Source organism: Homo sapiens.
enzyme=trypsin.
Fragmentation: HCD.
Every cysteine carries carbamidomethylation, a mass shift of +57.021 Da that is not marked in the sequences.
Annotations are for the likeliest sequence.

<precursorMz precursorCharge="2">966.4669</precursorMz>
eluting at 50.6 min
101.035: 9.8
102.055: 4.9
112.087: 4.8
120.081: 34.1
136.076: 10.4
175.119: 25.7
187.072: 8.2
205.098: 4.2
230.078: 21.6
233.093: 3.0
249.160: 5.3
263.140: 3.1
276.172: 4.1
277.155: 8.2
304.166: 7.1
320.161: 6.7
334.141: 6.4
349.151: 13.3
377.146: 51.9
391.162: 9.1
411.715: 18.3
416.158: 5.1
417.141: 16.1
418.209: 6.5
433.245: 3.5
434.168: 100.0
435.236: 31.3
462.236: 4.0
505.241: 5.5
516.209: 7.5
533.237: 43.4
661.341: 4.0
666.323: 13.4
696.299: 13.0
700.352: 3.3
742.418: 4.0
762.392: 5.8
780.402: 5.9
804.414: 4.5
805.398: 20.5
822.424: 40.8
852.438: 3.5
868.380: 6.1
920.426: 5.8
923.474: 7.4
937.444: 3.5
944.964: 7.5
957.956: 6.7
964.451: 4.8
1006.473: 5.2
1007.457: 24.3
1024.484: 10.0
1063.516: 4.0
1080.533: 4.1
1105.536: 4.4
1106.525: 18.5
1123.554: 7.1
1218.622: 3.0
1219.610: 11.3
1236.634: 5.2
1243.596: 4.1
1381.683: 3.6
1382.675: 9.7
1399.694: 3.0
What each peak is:
175.119: y1 +R
435.236: y3 +PY
822.424: y7
937.444: y8 +D
1024.484: y9 +S
1123.554: y10 +V
1236.634: y11 +L
1399.694: y12 +Y
700.352: y12^2
101.035: b1 +[Carbamyl]-G
230.078: b2 +E
377.146: b3 +F
434.168: b4 +G
533.237: b5 +V
696.299: b6 +Y
418.209: y3-NH3
661.341: y5-NH3
804.414: y7-H2O
805.398: y7-NH3
920.426: y8-NH3
1006.473: y9-H2O
1007.457: y9-NH3
1105.536: y10-H2O
1106.525: y10-NH3
1218.622: y11-H2O
1219.610: y11-NH3
1381.683: y12-H2O
1382.675: y12-NH3
416.158: b4-H2O
349.151: a3
505.241: a5
957.956: p-NH3^2
205.098: int FG
249.160: int YL-CO
263.140: int VY
277.155: int YL
304.166: int FGV
320.161: int GVY
334.141: int EFG
433.245: int GVYL
102.055: immonium E
112.087: immonium R-NH3
120.081: immonium F
136.076: immonium Y
Peptide candidates:
1) [Carbamyl]-GEFGVYLVSDGSSRPYR: 99%
Modified residues: carbamylation on the N-terminus; Calculated mass: 1930.9173 Da; Matched intensity: 81%; Bond coverage: 12 of 16; Organism: Homo sapiens; Observed mass: 1930.919 Da; Order taken from the database: G11-R14, P15-Y16